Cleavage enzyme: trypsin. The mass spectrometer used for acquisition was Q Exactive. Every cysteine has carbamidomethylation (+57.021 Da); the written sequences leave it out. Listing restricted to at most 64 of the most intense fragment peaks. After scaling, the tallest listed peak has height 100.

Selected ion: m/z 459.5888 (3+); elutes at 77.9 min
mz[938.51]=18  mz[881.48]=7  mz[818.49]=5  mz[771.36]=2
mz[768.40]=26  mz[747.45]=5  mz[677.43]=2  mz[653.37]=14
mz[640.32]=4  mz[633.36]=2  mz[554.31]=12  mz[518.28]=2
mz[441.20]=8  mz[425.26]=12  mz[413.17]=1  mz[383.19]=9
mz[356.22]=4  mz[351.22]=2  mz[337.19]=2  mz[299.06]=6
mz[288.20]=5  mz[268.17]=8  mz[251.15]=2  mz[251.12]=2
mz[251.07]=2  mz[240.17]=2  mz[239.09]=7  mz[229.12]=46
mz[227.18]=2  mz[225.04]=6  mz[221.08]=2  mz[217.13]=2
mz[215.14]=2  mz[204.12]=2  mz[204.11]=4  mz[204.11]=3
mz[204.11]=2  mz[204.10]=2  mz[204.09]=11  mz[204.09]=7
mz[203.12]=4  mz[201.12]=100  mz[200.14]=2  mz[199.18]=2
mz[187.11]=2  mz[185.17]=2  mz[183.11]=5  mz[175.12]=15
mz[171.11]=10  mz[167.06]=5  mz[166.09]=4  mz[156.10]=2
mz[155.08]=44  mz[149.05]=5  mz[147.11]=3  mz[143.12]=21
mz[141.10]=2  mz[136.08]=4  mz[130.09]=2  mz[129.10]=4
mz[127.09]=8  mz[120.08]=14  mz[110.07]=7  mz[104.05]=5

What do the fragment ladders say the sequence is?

Neutral precursor mass: 1375.745 Da, from m/z 459.5888 at charge 3+.

y series read C-terminus first; origin at water plus a proton (19.018):
y1 175.12: +156.10 = R
y2 288.20: +113.08 = L/I
y3 425.26: +137.06 = H
y4 554.31: +129.05 = E
y5 653.37: +99.06 = V
y6 768.40: +115.03 = D
y7 881.48: +113.08 = L/I
y8 938.51: +57.03 = G
Intact peptide (MH+) less the final y ion: 438.24 = a stretch of undetermined residues

Reading, N- to C-terminus: <438.24>GLDVEHLR (unresolved stretches are given as masses). L stands for leucine or isoleucine, which have the same mass.

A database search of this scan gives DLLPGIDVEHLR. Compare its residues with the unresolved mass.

- DLLP: calculated 438.248, observed 438.24
Its calculated mass is 1375.746 Da, and the precursor gives 1375.745.

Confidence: 0.99
Interpreted peaks: 175.12 y1 +R, 288.20 y2 +L, 425.26 y3 +H, 554.31 y4 +E, 653.37 y5 +V, 768.40 y6 +D, 881.48 y7 +I, 938.51 y8 +G, 518.28 y9++ +P, 229.12 b2 +DL, 201.12 a2, 127.09 internal PG-CO, 143.12 internal GI-CO, 155.08 internal PG, 171.11 internal GI, 199.18 internal LL-CO, 227.18 internal LL, 251.15 internal HL, 268.17 internal LPG, 383.19 internal PGID, 110.07 immonium H